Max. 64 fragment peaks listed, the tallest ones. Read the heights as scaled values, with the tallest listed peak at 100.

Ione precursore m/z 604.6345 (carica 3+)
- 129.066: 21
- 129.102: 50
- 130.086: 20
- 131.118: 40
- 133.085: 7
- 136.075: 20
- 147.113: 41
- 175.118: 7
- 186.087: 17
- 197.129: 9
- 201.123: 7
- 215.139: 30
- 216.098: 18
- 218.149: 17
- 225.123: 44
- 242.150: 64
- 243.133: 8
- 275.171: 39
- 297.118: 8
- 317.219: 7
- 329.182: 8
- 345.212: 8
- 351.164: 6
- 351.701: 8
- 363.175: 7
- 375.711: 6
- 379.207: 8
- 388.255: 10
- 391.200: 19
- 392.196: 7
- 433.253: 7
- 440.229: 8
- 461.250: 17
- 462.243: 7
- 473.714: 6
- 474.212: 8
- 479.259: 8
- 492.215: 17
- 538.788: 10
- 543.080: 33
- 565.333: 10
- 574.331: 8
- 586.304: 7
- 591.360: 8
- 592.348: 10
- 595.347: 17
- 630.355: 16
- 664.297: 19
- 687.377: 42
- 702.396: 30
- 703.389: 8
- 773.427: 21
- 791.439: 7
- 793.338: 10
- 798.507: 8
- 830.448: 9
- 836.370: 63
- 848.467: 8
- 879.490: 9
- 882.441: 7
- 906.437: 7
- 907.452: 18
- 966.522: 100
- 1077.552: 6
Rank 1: EIVHIQAGQC(+45.99)GNQIGAK, toss-up; else EIVHLQAGQC(+45.99)GNQIGAK, toss-up
Measured neutral mass: 1810.882 Da
Labelled peaks for the first candidate: 147.11 -> y1, 218.15 -> y2, 275.17 -> y3, 388.26 -> y4, 630.36 -> y6, 687.38 -> y7, 836.37 -> y8, 243.13 -> b2, 479.26 -> b4, 592.35 -> b5, 791.44 -> b7, 848.47 -> b8, 129.10 -> y1-H2O, 130.09 -> y1-NH3, 201.12 -> y2-NH3, 225.12 -> b2-H2O, 461.25 -> b4-H2O, 574.33 -> b5-H2O, 702.40 -> b6-H2O, 351.70 -> b6-H2O++, 773.43 -> b7-H2O, 830.45 -> b8-H2O, 215.14 -> a2, 129.07 -> internal-AG, 186.09 -> internal-GQ, 242.15 -> internal-IQ, 379.21 -> internal-HIQ

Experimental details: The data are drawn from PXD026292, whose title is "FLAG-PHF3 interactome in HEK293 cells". Species: Homo sapiens. Experimental condition: strain: HEK293T; material: cells (anti-FLAG immunoprecipitate); time: 48 h after transfection. The peptides come from proteins digested with trypsin. Acquired on Q Exactive with HCD.